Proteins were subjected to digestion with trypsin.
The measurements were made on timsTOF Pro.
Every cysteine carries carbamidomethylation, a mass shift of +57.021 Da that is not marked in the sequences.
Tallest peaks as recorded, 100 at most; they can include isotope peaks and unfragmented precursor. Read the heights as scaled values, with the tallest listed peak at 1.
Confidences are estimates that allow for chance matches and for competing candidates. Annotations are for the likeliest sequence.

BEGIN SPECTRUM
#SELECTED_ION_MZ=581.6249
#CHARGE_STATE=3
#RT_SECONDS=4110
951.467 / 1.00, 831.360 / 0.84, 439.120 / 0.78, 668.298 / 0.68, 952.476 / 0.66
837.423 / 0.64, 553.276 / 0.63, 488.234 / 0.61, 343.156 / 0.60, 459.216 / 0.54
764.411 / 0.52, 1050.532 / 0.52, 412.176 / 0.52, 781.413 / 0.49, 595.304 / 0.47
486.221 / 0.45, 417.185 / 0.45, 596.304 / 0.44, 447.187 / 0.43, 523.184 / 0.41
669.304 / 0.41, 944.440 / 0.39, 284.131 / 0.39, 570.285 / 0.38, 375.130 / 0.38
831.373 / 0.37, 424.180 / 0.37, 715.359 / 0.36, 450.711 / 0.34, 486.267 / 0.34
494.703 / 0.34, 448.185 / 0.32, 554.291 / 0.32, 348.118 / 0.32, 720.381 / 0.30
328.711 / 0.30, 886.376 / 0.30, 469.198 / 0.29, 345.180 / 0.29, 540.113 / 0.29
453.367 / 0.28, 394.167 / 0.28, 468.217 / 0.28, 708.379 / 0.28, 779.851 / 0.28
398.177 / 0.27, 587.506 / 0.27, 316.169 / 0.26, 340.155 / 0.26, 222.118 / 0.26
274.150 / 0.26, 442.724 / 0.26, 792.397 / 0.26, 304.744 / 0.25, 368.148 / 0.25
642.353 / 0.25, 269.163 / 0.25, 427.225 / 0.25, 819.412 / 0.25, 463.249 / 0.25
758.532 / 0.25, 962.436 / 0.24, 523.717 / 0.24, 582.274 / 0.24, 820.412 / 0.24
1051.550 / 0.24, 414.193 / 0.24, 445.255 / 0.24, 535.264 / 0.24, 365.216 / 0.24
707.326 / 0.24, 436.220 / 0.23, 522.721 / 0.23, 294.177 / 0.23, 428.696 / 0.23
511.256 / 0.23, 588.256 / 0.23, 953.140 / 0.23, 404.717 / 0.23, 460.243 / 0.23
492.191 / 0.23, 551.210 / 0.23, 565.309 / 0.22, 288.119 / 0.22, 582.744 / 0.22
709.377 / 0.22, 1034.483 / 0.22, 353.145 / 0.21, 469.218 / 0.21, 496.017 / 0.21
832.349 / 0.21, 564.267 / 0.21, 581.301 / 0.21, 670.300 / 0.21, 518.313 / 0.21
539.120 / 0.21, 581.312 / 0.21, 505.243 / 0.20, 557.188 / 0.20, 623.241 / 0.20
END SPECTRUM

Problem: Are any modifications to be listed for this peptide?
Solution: No modifications to list.

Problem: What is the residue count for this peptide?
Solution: Its length is 15 residues.

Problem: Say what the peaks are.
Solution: 294.177 (y2 +FK); 553.276 (y4 +CV); 668.298 (y5 +D); 831.373 (y6 +Y); 944.440 (y7 +L); 708.379 (y12++); 486.221 (b5); 535.264 (y4-H2O); 564.267 (y9-NH3++); 412.176 (b4-NH3); 468.217 (b5-H2O); 469.198 (b5-NH3); 781.413 (b8-H2O); 669.304 (y5 isotope)

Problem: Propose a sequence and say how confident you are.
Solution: QAQTGIISLYDCVFK (very strong, 99%)

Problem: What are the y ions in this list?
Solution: y2, y4, y5, y6, y7 and y12.